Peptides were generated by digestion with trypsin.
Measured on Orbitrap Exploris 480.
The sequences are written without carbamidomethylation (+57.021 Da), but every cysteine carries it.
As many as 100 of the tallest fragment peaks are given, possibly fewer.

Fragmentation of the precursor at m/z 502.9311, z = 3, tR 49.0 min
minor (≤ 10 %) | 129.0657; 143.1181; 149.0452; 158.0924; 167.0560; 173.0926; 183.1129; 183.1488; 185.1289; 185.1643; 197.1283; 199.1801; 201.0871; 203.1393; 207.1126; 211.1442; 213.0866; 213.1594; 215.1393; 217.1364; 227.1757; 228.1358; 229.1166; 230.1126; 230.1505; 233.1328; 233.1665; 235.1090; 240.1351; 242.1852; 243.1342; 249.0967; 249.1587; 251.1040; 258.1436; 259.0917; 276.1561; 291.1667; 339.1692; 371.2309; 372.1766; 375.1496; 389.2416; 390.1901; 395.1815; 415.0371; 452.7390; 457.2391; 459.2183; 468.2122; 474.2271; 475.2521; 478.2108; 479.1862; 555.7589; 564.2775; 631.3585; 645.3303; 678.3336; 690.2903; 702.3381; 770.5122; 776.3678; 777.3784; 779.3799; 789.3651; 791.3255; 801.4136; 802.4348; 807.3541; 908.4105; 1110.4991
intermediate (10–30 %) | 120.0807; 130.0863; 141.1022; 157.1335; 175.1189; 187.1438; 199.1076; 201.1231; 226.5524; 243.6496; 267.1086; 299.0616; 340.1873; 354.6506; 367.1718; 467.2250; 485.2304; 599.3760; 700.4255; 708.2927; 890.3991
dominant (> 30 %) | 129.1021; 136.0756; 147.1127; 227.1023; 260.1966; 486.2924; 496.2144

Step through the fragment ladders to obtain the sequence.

The precursor, m/z 502.9311 with charge state 3+, has neutral mass 1505.771 Da.

The y ions, taken from the C-terminus, build up from water plus a proton (19.018):
y1 147.1127: +128.0949 = K
y2 260.1966: +113.0839 = L/I
y3 389.2416: +129.0450 = E
y4 486.2924: +97.0508 = P
y5 599.3760: +113.0836 = L/I
y6 700.4255: +101.0495 = T
From the last y ion up to MH+: 806.35 = a stretch of undetermined residues

From the N-terminus, the b series, with one proton (1.007) as its origin:
b2 230.1126: +229.1053 = perhaps Q + T (order unknown)
b3 367.1718: +137.0592 = H
b4 496.2144: +129.0426 = E
b6 708.2927: +212.0783 = perhaps D + P (order unknown)
b8 908.4105: +200.1178 = perhaps L/I + S, or T + V (order unknown)

The complement of y 700.4255 lies 99.07 from b 708.2927: V

These steps get as far as <gap 229.1053>HE<gap 212.0783>VTLPELK, leaving the gaps open. Each L may be isoleucine.

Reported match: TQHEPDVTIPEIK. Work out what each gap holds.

The gap of 229.1053 is TQ, calculated 229.106.
The gap of 212.0783 is PD, calculated 212.080.
Whole peptide: calculated 1505.773 Da, measured 1505.771.

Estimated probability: 0.99
Peak labels:
129.1021	y1-H2O
130.0863	y1-NH3
147.1127	y1
213.0866	b2-NH3
230.1126	b2
242.1852	y2-H2O
243.6496	y4²⁺
260.1966	y2
340.1873	internal IPE
354.6506	b6²⁺
367.1718	b3
371.2309	y3-H2O
389.2416	y3
395.1815	b7-H2O²⁺
479.1862	b4-NH3
486.2924	y4
496.2144	b4
599.3760	y5
690.2903	b6-H2O
700.4255	y6
708.2927	b6
890.3991	b8-H2O
908.4105	b8